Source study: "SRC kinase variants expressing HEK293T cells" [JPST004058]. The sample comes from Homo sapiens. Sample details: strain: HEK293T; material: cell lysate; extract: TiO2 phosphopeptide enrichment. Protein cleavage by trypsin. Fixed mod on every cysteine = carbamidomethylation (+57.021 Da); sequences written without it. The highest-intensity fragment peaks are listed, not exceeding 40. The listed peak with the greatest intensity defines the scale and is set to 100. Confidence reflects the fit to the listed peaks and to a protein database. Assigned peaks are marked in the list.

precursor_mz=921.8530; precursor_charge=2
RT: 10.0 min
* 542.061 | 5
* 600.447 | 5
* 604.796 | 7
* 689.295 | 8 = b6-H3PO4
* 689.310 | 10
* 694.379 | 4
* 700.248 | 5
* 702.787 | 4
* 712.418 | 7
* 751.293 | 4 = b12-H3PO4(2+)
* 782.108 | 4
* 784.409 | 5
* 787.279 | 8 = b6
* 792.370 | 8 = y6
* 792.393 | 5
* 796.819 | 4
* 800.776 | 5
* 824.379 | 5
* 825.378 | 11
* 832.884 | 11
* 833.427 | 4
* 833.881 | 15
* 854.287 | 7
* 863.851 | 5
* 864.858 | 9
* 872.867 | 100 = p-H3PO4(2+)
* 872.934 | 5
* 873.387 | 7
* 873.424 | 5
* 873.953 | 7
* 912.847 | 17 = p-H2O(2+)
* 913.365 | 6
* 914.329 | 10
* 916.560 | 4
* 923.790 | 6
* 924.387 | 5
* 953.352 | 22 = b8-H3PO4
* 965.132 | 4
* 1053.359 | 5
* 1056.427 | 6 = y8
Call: YRNEGS(+79.97)PS(+79.97)PRQS(+79.97)PK - 0.30; or Y(+79.97)RNEGSPS(+79.97)PRQS(+79.97)PK - 0.20; or another sequence or form - 0.50
The peaks do not settle the modification site.
Neutral mass: 1841.691 Da